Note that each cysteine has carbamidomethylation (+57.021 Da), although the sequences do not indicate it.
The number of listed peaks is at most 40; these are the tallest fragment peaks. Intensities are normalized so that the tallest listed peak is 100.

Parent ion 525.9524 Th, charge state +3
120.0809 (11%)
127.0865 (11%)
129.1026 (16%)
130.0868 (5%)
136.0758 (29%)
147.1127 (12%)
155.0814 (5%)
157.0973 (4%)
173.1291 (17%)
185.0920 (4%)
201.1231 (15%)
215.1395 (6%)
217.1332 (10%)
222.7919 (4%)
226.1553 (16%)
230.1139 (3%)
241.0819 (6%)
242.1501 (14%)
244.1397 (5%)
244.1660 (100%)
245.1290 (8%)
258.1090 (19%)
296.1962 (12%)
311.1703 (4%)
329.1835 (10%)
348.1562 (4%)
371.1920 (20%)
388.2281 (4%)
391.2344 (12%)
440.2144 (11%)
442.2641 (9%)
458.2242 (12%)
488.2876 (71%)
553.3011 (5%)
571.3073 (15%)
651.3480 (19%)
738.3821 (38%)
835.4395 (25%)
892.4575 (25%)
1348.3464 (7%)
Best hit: LSIQELGPSYPFPK (prob. 99%)
Modified residues: none; Elemental formula: C75H114N16O21; Calculated monoisotopic mass: 1574.8344 Da; Share of listed intensity explained: 93%; Observed mass: 1574.835 Da
Interpreted peaks:
147.1127 y1
244.1660 y2
391.2344 y3
488.2876 y4
651.3480 y5
738.3821 y6
835.4395 y7
892.4575 y8
201.1231 b2
442.2641 b4
571.3073 b5
129.1026 y1-H2O
130.0868 y1-NH3
226.1553 y2-H2O
296.1962 b3-H2O
553.3011 b5-H2O
173.1291 a2
127.0865 int. GP-CO
155.0814 int. GP
157.0973 int. PS-CO
185.0920 int. PS
217.1332 int. PF-CO
230.1139 int. QE-CO
242.1501 int. IQ
245.1290 int. PF
258.1090 int. QE
311.1703 int. SIQ-H2O
329.1835 int. SIQ
348.1562 int. PSY
371.1920 int. IQE
458.2242 int. SIQE
120.0809 F immonium
136.0758 Y immonium

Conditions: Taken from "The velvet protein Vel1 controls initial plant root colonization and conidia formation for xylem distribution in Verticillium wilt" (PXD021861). Sample species: Verticillium dahliae JR2. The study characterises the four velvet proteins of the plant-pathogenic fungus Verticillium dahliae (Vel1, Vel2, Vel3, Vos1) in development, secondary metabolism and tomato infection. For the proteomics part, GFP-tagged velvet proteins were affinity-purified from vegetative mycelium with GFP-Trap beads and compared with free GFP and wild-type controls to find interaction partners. Sample details: strain: JR2; material: mycelium; medium: potato dextrose medium; time: 72 h growth; extract: GFP-Trap affinity pull-down. Protease for the digest: trypsin. Analysis was carried out on Q Exactive HF. Processing: isotope clusters collapsed and converted to charge 1; other peaks left as measured.